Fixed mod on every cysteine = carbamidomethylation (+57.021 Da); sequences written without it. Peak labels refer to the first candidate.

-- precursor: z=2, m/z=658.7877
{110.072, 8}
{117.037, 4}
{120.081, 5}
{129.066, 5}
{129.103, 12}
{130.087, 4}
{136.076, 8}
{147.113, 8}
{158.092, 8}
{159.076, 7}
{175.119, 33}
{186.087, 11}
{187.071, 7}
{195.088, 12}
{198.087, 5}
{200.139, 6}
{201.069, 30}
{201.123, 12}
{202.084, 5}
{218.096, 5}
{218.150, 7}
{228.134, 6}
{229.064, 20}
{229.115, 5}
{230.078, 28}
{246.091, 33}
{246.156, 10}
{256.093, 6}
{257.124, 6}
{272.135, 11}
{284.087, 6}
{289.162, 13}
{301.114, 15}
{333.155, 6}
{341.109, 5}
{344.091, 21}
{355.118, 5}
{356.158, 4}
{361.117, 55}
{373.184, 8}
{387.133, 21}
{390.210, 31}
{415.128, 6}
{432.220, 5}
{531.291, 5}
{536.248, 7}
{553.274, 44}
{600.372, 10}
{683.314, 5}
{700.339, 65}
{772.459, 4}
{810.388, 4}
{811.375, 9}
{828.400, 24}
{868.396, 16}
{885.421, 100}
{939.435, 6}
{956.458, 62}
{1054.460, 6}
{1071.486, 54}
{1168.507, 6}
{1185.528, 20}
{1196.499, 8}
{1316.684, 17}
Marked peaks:
175.119 y1
289.162 y2
390.210 y3
553.274 y4
700.339 y5
828.400 y6
885.421 y7
956.458 y8
1071.486 y9
536.248 y9²⁺
1185.528 y10
246.091 b2
361.117 b3
158.092 y1-NH3
272.135 y2-NH3
373.184 y3-NH3
683.314 y5-NH3
810.388 y6-H2O
811.375 y6-NH3
868.396 y7-NH3
939.435 y8-NH3
1054.460 y9-NH3
1168.507 y10-NH3
229.064 b2-NH3
344.091 b3-NH3
415.128 b4-NH3
218.096 a2
129.066 int AG
159.076 int DA-CO
186.087 int GQ
187.071 int DA
202.084 int ND-CO
230.078 int ND
257.124 int AGQ
301.114 int NDA
333.155 int GQF
120.081 F immonium
136.076 Y immonium
Match: MNDAGQFYTNR - very strong
Elemental formula: C55H81N17O19S; Calculated monoisotopic mass: 1315.5615 Da; Mass error: -0.5 ppm; Share of listed intensity explained: 78%; Termini: one end was not made by the enzyme; Stretches of unproven order: none

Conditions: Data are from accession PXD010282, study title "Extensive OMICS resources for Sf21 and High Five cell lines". Species in the dataset: Spodoptera frugiperda and Trichoplusia ni. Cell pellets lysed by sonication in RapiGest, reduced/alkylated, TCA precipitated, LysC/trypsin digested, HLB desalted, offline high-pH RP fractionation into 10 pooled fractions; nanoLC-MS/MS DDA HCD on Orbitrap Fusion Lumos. Experimental condition: strain: Sf21; material: cells; extract: tryptic peptides, high pH reversed-phase prefractionated; method: MaxQuant Andromeda peak list, HCD FTMS. Digest: trypsin. The peak lists were processed by MaxQuant, which moves fragments of known charge to their 1+ m/z.